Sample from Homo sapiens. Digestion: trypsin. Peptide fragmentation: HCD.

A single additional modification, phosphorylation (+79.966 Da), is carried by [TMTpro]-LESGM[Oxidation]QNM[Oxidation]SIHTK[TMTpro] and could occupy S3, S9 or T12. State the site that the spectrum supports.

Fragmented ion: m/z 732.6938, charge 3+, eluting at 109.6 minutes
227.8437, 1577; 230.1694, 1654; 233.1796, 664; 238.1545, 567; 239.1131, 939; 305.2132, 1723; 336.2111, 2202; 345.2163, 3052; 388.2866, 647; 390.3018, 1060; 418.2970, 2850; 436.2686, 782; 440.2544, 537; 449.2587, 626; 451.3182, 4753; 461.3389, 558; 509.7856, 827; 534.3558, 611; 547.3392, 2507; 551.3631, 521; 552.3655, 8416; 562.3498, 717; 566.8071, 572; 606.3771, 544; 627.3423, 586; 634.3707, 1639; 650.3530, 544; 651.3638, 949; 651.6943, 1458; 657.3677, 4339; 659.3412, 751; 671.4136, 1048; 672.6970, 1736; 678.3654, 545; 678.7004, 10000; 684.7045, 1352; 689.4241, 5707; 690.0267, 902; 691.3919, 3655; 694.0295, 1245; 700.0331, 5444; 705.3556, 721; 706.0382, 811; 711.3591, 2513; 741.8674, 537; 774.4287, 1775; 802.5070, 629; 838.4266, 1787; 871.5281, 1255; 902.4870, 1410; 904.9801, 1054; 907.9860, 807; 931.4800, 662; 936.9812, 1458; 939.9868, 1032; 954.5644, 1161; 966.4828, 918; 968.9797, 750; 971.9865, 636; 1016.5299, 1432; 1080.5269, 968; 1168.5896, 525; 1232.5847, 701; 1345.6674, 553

It sits on S9: [TMTpro]-LESGM[Oxidation]QNM[Oxidation]S[Phospho]IHTK[TMTpro]. y3++ at 345.2163, y2 at 552.3655 and y3 at 689.4241 can be matched with the modification on S9, but not with it on T12. When tested against b3 at 634.3707, b4 at 691.3919 and b5 at 838.4266, the placement at S9 holds and the placement at S3 does not.

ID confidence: secure, 99%
Peak identities: 239.11: int. HT | 305.21: tag ion | 336.21: y3-H2O++ | 345.22: y3++ | 390.30: a1 | 418.30: b1 | 436.27: y5-H3PO4++ | 451.32: y1 | 509.79: y6-H3PO4++ | 534.36: y2-H2O | 547.34: b2 | 552.37: y2 | 566.81: y7-H3PO4++ | 606.38: a3 | 634.37: b3 | 671.41: y3-H2O | 689.42: y3 | 691.39: b4 | 700.03: prec-H3PO4+++ | 711.36: prec-CH4SO+++ | 774.43: b5-CH4SO | 802.51: y4 | 838.43: b5 | 871.53: y5-H3PO4 | 902.49: b6-CH4SO | 966.48: b6 | 1016.53: b7-CH4SO | 1080.53: b7